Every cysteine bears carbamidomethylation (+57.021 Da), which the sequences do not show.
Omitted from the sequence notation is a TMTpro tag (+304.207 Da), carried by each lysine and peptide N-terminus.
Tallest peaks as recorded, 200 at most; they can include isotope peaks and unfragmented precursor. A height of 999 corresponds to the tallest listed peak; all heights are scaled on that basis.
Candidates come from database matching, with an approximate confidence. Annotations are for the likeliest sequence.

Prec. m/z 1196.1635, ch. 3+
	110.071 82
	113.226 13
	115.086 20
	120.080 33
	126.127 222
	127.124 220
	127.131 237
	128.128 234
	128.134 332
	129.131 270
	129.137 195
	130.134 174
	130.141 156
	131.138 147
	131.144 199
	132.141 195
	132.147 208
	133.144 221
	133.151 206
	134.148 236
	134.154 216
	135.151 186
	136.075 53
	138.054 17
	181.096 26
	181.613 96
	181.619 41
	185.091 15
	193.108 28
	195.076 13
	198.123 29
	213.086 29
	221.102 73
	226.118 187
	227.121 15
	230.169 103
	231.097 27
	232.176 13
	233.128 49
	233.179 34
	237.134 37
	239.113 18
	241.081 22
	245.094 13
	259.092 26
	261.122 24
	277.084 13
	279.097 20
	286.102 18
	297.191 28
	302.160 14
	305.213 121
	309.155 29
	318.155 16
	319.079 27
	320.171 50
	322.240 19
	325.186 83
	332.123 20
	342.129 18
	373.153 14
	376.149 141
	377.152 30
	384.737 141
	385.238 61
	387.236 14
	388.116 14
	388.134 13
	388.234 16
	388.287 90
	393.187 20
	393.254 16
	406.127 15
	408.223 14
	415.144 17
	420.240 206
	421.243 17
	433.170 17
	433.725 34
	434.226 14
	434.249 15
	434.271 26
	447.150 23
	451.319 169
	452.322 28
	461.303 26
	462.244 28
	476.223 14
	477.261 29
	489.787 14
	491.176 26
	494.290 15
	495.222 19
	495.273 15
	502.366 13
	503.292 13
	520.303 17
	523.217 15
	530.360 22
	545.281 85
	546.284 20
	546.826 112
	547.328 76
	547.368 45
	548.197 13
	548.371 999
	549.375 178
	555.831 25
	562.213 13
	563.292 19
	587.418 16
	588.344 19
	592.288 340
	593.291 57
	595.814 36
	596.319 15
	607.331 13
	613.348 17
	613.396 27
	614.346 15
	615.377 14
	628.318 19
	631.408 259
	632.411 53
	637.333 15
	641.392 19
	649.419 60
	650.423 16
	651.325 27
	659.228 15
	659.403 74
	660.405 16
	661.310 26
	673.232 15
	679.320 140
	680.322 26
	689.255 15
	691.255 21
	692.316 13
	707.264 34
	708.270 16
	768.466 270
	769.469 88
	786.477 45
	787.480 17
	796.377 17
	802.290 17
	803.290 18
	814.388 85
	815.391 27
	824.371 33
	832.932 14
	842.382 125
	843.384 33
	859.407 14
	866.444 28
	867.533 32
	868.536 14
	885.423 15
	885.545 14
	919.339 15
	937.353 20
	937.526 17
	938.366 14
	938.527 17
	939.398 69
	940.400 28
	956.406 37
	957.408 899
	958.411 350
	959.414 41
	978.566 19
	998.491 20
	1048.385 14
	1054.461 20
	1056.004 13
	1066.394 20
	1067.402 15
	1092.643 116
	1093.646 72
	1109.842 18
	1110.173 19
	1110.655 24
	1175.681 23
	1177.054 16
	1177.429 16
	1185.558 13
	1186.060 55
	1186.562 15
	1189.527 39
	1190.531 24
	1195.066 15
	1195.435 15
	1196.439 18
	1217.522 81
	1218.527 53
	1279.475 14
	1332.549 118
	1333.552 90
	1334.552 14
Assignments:
ion	m/z
y_1 +K	451.32
y_2 +P	548.37
y_4 +HT[+79.9663]	866.44
y_4²⁺	433.73
y_7²⁺ +PQV	595.81
b_1 +D	420.24
b_2 +G	477.26
b_3 +D	592.29
b_4 +S	679.32
b_5 +Y	842.38
b_6 +D	957.41
b_7 +P	1054.46
b_8 +Y	1217.52
b_9 +D	1332.55
y_2-H2O	530.36
y_3-H3PO4	631.41
y_4-H3PO4	768.47
y_4-H3PO4²⁺	384.74
y_5-H3PO4	867.53
y_5-H3PO4²⁺	434.27
y_7-H3PO4	1092.64
y_7-H3PO4²⁺	546.83
b_4-H2O	661.31
b_5-H2O	824.37
b_6-H2O	939.40
a_4	651.33
a_5	814.39
a_8	1189.53
internal DP-CO	185.09
internal PQ-CO	198.12
internal DP	213.09
internal PQ	226.12
internal TE	231.10
internal PY-CO	233.13
internal VH	237.13
internal EE-H2O	241.08
internal M[+15.9949]P	245.09
internal EE	259.09
internal PY	261.12
internal EM[+15.9949]	277.08
internal YD	279.10
internal HT[+79.9663]	319.08
internal PQV	325.19
internal M[+15.9949]PQ	373.15
internal YDP	376.15
internal EEM[+15.9949]-H2O	388.12
internal EEE	388.13
internal EEM[+15.9949]	406.13
internal PQVH	462.24
internal DPYD	491.18
internal PYDF	523.22
immonium H	110.07
immonium F	120.08
immonium Y	136.08
cleaved tag	305.21
tag reporter	126.13
tag reporter	127.12
tag reporter	127.13
tag reporter	128.13
tag reporter	128.13
tag reporter	129.13
tag reporter	129.14
tag reporter	130.13
tag reporter	130.14
tag reporter	131.14
tag reporter	131.14
tag reporter	132.14
tag reporter	132.15
tag reporter	133.14
tag reporter	133.15
tag reporter	134.15
tag reporter	134.15
tag reporter	135.15
internal PQ isotope	227.12
internal YDP isotope	377.15
y_4-H3PO4²⁺ isotope	385.24
b_1 isotope	421.24
y_4²⁺ isotope	434.23
y_1 isotope	452.32
y_7-H3PO4²⁺ isotope	547.33
y_2 isotope	549.38
b_3 isotope	593.29
y_7²⁺ isotope	596.32
y_3-H3PO4 isotope	632.41
b_4 isotope	680.32
y_4-H3PO4 isotope	769.47
a_5 isotope	815.39
b_5 isotope	843.38
y_5-H3PO4 isotope	868.54
b_6-H2O isotope	940.40
b_6 isotope	958.41
b_6 2nd isotope	959.41
y_7-H3PO4 isotope	1093.65
a_8 isotope	1190.53
b_8 isotope	1218.53
b_9 isotope	1333.55
b_9 2nd isotope	1334.55
Top candidate: DGDSYDPYDFS[+79.9663]DTEEEM[+15.9949]PQVHT[+79.9663]PK
How sure: 60%
Alternatives: DGDSYDPYDFSDT[+79.9663]EEEM[+15.9949]PQVHT[+79.9663]PK 40%
Positional isomers that this scan does not fully resolve.
Taxon: Homo sapiens; Observed mass: 3585.469 Da

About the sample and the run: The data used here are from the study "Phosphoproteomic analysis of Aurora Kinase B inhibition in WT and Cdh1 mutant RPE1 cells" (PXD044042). Organism of origin: Homo sapiens. Experimental condition: strain: RPE1; material: cells; tmt mix: wild type and Cdh1 mutant, barasertib and untreated. Protease used: trypsin. Instrument: Orbitrap Eclipse, HCD.